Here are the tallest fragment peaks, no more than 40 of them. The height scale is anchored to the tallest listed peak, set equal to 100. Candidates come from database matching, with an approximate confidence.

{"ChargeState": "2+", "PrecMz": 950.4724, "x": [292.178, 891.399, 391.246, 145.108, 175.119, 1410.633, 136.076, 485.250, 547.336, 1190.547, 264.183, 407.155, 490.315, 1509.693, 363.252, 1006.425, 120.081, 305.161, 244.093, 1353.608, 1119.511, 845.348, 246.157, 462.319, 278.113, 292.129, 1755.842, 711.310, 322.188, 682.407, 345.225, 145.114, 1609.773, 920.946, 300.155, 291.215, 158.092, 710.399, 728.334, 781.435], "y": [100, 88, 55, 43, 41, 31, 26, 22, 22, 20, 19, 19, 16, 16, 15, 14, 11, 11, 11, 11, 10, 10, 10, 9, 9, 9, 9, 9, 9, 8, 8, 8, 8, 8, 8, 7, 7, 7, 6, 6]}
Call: (+144.10)-FVVGYALDYNEYFR
Chance of being right: 99%
PTMs: an iTRAQ 4-plex tag on the N-terminus | Theoretical neutral mass: 1898.9325 Da | Mass error: -1.2 ppm | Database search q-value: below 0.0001 | Protein: Hypoxanthine-guanine phosphoribosyltransferase (Hprt1, P00493) | Location: 187-200 | Species: Mus musculus | Measured neutral mass: 1898.930 Da | Stretches of unproven order: N10-E11
Annotation: b1 (292.178); y6 (891.399); b2 (391.246); whole tag (145.108); y1 (175.119); y11 (1410.633); Imm-Y (136.076); y3 (485.250); b4 (547.336); y9 (1190.547); a1 (264.183); int. YNE (407.155); b3 (490.315); y12 (1509.693); a2 (363.252); y7 (1006.425); Imm-F (120.081); y2-NH3 (305.161); int. NE (244.093); y10 (1353.608); y8 (1119.511); a3 (462.319); int. YN (278.113); int. GYA (292.129); y5-NH3 (711.310); y2 (322.188); a5 (682.407); int. ALD (300.155); y1-NH3 (158.092); b5 (710.399); y5 (728.334); b6 (781.435)

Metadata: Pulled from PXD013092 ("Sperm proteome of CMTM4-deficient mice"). Species sampled: Mus musculus. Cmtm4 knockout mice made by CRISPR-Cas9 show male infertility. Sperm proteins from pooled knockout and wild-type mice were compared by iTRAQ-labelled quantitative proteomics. Experimental condition: material: sperm; itraq mix: Cmtm4 knockout and wild type. The proteins underwent trypsin digestion. MS/MS acquired on Q Exactive.